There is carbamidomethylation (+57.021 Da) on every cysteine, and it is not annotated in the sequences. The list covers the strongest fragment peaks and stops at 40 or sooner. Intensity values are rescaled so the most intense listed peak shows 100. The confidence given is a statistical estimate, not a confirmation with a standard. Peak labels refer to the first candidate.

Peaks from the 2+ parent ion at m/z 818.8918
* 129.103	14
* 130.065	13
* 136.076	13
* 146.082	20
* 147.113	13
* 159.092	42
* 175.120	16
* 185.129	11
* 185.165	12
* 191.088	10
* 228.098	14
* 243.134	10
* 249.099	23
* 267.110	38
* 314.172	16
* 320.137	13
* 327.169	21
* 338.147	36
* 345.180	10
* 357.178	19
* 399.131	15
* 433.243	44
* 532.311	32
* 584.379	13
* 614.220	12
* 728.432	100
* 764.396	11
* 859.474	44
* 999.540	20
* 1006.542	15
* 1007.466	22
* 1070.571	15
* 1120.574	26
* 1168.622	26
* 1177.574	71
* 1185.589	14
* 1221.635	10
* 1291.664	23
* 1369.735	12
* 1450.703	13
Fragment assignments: 147.113 y1+, 433.243 y4+, 532.311 y5+, 728.432 y7+, 859.474 y8+, 1006.542 y9+, 1221.635 y11+, 1450.703 y14+, 129.103 y1-H2O+, 614.220 b6-NH3+, 159.092 immonium W
ID: WGGDTNFMPVVGQTK - 0.99
Error: -1.5 ppm | Explained intensity: 38% | Bonds covered: 8 of 14 | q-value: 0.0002 | Protein match: AP-4-A phosphorylase (SRIMR7_34150, A0ABY3ZAV0) | Order not fixed by the main ion series: G2-D4, T5-N6, P9-V10, G12-T14

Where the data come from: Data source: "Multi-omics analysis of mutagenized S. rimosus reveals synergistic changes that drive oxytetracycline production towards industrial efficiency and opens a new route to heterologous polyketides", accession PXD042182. The sample was obtained from Streptomyces rimosus subsp. rimosus. The digesting enzyme was trypsin. The mass spectrometer used for acquisition was Q Exactive HF. Fragments with a clear isotope pattern were recalculated as singly charged ions.